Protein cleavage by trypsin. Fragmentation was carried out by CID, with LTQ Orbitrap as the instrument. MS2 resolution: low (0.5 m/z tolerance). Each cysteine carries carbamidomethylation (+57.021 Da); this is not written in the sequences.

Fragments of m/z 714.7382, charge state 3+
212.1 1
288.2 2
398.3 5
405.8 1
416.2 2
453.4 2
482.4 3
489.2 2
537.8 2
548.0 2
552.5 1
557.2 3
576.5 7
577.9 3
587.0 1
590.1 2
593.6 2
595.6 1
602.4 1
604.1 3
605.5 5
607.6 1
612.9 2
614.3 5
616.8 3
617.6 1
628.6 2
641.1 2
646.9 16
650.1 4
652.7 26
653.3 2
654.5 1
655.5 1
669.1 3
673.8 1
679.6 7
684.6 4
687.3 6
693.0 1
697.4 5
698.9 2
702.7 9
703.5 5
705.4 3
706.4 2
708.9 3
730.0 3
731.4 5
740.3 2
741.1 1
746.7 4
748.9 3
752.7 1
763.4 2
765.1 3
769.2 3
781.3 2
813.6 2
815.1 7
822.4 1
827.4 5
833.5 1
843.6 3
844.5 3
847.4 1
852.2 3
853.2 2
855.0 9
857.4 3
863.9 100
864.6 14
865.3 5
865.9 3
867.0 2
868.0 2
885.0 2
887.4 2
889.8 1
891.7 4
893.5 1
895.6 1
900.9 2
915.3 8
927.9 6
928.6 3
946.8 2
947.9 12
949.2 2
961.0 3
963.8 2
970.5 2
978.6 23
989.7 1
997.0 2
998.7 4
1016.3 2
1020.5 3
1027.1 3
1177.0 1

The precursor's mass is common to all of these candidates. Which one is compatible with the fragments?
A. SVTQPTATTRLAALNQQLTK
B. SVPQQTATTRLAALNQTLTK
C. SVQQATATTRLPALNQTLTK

A, that is, SVTQPTATTRLAALNQQLTK. Count of matched b and y ions: 22 for A, 8 for B and 6 for C.

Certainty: high
Fragment assignments: b3 288.2; b4-H2O 398.3; b4 416.2; y18-H2O^3 646.9; y18^3 652.7; y6 731.4; y14^2 765.1; y16-H2O^2 855.0; y16^2 863.9; b17^2 891.7; y8 915.3; b18^2 947.9; y18^2 978.6; b19^2 998.7